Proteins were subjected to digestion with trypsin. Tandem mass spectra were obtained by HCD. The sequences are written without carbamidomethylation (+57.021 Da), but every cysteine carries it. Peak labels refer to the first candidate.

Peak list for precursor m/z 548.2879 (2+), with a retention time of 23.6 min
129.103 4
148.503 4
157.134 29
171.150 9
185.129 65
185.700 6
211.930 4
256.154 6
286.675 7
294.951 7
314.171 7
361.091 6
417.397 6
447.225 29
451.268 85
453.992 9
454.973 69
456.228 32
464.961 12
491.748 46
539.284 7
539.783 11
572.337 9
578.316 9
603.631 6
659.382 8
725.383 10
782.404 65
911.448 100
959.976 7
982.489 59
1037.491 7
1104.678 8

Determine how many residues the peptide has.
Residues: 10.

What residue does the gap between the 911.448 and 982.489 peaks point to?
A gap of 71.041 fits alanine (A), residue mass 71.037.

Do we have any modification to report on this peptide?
None.

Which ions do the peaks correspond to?
578.316 -> y5, 725.383 -> y6 +F, 782.404 -> y7 +G, 911.448 -> y8 +E, 456.228 -> y8 2+, 982.489 -> y9 +A, 491.748 -> y9 2+, 185.129 -> b2 +IA, 314.171 -> b3 +E, 129.103 -> y1-H2O, 447.225 -> y8-H2O 2+, 157.134 -> a2, 539.284 -> parent-H2O 2+, 539.783 -> parent-NH3 2+

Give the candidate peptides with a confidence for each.
1. IAEGFSESKK: 0.99

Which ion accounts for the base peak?
The peak at m/z 911.448 is the ion y8, which here means the last 8 residues (EGFSESKK), charge 1+.